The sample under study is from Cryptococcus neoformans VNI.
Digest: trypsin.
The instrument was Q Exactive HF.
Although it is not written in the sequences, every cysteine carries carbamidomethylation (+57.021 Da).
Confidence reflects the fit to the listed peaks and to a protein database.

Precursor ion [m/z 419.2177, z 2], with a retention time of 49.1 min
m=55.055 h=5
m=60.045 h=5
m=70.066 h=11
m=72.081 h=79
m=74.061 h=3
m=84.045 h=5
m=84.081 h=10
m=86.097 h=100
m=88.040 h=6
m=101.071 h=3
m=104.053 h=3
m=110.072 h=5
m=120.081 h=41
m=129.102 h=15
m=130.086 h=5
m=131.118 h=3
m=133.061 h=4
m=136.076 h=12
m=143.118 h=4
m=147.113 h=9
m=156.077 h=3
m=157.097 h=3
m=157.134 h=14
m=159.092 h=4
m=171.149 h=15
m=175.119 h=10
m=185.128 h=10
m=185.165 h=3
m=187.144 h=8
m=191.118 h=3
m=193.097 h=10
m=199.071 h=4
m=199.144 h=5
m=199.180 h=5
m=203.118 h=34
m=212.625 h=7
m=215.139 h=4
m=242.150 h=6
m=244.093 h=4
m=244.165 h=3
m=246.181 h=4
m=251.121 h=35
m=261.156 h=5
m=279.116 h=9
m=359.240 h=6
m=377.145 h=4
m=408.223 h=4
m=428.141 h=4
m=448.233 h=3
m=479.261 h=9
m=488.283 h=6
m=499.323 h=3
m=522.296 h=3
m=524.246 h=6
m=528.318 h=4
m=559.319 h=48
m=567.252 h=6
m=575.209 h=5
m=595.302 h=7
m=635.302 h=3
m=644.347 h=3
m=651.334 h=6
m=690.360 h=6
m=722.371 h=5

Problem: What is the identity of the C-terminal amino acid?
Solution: It is arginine (R).

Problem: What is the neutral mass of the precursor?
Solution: 836.421 Da, the result of (m/z minus 1.00728) times 2.

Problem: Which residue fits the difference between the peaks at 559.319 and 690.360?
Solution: The spacing of 131.041 matches methionine (M), whose residue mass is 131.040.

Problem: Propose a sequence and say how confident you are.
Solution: {"FMAEIAR": 0.99}

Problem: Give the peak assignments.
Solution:
mz,ion
84.045,imm E-H2O
86.097,imm L/I
104.053,imm M
120.081,imm F
175.119,y1
251.121,a2
279.116,b2
359.240,y3
488.283,y4
559.319,y5
690.360,y6

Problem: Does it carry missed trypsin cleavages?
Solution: None present.